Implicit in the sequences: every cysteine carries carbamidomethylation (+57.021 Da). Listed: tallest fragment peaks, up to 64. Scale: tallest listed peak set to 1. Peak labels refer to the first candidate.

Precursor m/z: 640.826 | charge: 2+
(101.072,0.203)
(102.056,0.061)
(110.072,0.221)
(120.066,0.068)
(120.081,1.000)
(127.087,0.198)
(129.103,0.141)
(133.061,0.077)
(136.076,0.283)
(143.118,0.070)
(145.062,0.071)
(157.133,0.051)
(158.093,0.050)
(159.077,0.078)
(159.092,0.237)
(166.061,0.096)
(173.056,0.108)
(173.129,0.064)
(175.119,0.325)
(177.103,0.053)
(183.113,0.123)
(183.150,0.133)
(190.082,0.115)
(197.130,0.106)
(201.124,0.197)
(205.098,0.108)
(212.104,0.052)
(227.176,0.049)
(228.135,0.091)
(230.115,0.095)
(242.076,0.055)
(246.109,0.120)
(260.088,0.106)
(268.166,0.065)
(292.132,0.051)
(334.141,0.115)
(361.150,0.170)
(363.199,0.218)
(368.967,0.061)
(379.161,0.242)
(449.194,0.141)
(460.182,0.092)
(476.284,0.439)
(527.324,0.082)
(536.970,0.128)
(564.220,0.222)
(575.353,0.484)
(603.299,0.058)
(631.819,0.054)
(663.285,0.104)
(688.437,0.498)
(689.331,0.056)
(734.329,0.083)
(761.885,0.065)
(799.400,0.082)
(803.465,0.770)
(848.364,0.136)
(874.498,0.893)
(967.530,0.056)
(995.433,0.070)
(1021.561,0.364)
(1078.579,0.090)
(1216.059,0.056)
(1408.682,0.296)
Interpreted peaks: y1 (175.119); y3 (363.199); y4 (476.284); y5 (575.353); y6 (688.437); y7 (803.465); y8 (874.498); y9 (1021.561); b3 (260.088); y1-NH3 (158.093); b3-H2O (242.076); b5-H2O (460.182); parent-H2O++ (631.819); int. N[Deamidated]G-CO (145.062); int. N[Deamidated]G (173.056); int. GF-CO (177.103); int. GF (205.098); int. FAD (334.141); imm. F (120.081)
Rank 1: SN[Deamidated]GFADLVITSR
Estimated probability: 98%
Modifications: deamidation on N2
Calculated monoisotopic mass: 1279.6408 Da
Matched intensity: 53%
Precursor neutral mass: 1279.637 Da
Stretches of unproven order: S1-G3, T10-S11

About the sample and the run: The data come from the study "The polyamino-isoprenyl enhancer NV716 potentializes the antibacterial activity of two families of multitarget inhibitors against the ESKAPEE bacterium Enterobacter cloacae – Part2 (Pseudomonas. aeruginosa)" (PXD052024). Taxon: Pseudomonas aeruginosa BWHPSA046. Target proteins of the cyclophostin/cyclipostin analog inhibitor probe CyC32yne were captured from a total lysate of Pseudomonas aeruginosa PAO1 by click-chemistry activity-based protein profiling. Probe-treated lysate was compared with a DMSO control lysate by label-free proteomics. Conditions of this sample: strain: PAO1; material: total cell lysate; extract: streptavidin enrichment of desthiobiotin-clicked proteins. Digestion: trypsin. The instrument in this experiment was Q Exactive Plus. Processing: isotope clusters collapsed and converted to charge 1; other peaks left as measured.